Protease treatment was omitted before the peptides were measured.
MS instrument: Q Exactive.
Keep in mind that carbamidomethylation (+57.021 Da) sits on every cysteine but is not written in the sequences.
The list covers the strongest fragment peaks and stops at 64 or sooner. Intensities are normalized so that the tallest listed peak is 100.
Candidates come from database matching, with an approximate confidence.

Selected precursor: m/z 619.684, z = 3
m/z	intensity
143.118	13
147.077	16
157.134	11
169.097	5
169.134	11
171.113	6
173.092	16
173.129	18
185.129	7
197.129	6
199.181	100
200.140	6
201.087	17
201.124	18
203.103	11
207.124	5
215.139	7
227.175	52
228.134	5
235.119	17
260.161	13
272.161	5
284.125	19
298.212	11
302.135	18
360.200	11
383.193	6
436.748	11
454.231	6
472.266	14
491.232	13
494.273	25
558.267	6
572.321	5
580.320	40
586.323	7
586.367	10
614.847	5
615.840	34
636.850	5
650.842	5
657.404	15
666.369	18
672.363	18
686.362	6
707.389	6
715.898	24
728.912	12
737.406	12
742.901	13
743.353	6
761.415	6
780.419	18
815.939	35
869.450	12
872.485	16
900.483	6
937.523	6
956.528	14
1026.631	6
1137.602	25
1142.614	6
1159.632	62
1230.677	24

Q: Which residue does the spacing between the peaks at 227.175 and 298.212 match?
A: The peaks are 71.037 apart, matching alanine (A) with residue mass 71.037.

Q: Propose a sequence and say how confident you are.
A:
#1 LLAETVAPAVRGANPHLQ (prob. 0.99)

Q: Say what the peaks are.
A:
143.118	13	int. VA-28
147.077	16	y1
157.134	11	int. LA-28
169.097	5	int. AP
169.134	11	none
171.113	6	int. VA
173.092	16	int. AE-28
173.129	18	int. TV-28
185.129	7	int. LA
197.129	6	none
199.181	100	a2
200.140	6	none
201.087	17	int. AE
201.124	18	int. TV
203.103	11	none
207.124	5	int. PH-28
215.139	7	none
227.175	52	b2
228.134	5	none
235.119	17	int. PH
260.161	13	y2
272.161	5	int. TVA
284.125	19	int. AET-18
298.212	11	b3
302.135	18	int. AET
360.200	11	none
383.193	6	none
436.748	11	none
454.231	6	none
472.266	14	none
491.232	13	none
494.273	25	y4
558.267	6	none
572.321	5	none
580.320	40	y11^2+
586.323	7	none
586.367	10	none
614.847	5	none
615.840	34	y12^2+
636.850	5	none
650.842	5	none
657.404	15	none
666.369	18	none
672.363	18	none
686.362	6	none
707.389	6	y14-17^2+
715.898	24	y14^2+
728.912	12	none
737.406	12	none
742.901	13	none
743.353	6	none
761.415	6	none
780.419	18	y15^2+
815.939	35	y16^2+
869.450	12	none
872.485	16	y17^2+
900.483	6	none
937.523	6	none
956.528	14	none
1026.631	6	none
1137.602	25	none
1142.614	6	y11-17
1159.632	62	y11
1230.677	24	y12

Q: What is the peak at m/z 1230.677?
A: m/z 1230.677 is labelled y12, which refers to the last 12 residues (APAVRGANPHLQ), charge 1+.

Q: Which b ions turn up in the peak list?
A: b2 and b3.